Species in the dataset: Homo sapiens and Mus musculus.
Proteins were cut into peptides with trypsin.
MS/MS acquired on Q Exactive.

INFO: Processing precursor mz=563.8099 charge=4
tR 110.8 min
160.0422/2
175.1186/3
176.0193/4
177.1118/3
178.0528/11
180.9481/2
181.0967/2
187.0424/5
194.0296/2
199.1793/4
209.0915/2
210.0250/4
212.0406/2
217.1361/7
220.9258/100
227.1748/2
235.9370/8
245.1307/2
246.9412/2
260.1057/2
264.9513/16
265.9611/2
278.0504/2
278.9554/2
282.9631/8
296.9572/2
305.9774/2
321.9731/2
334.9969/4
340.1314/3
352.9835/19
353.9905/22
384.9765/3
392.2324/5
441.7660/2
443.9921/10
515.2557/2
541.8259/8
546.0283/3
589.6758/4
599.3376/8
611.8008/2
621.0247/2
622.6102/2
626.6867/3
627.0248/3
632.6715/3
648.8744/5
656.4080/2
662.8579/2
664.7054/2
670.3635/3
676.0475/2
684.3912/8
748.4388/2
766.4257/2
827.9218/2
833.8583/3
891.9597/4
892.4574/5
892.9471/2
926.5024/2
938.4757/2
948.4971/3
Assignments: y1 +R (175.1186); y7++ (392.2324); y8++ +V (441.7660); y10++ +SL (541.8259); y11++ +D (599.3376); y12++ +V (648.8744); y13++ +A (684.3912); y14++ +K (748.4388); y17+++ +TGI (589.6758); y19+++ +MQ (676.0475); y7-NH3 (766.4257); b2-H2O (209.0915); b3-H2O (340.1314); b9-H2O (938.4757)
Proposed peptide: EPMQTGIKAVDSLVPIGRGQR, probability 50%; alternatively EPMQTGLKAVDSLVPIGRGQR, probability 50%
The sequence fits with Ile and with Leu.